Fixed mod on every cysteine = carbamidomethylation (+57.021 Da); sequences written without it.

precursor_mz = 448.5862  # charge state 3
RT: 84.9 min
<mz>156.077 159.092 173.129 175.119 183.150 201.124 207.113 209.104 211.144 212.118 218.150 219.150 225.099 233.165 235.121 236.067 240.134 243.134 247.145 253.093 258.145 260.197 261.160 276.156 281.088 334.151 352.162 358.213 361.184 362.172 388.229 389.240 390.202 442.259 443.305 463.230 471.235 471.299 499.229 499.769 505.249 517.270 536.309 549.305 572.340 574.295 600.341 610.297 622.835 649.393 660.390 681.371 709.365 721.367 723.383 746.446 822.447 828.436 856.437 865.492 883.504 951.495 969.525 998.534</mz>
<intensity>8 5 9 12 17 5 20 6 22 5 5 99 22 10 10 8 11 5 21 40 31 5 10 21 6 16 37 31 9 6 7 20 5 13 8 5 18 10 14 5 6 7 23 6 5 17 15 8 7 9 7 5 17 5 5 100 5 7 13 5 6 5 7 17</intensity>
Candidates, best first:
#1 VFVDHPLFLEK [almost certain, 99%]
Cleavages seen: 9 of 10 | Neutral mass: 1342.737 Da | Residues whose order the peaks leave open: E10-K11
Annotation: 183.150 internal PL-CO, 211.144 internal PL, 219.150 a2, 225.099 internal DH-CO, 233.165 internal LF-CO, 235.121 internal HP, 243.134 internal LE, 247.145 b2, 253.093 internal DH, 258.145 y2-H2O, 261.160 internal LF, 276.156 y2, 352.162 internal VDH, 358.213 internal PLF, 362.172 internal FVD, 389.240 y3, 390.202 internal FLE, 442.259 y7 2+, 463.230 internal DHPL, 471.299 internal PLFL, 499.229 internal FVDH, 499.769 y8 2+, 536.309 y4, 549.305 y9 2+, 600.341 internal PLFLE, 622.835 y10 2+, 649.393 y5, 746.446 y6, 865.492 y7-H2O, 883.504 y7, 998.534 y8

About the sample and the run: Digestion of the proteins employed trypsin. Instrument of acquisition: Q Exactive.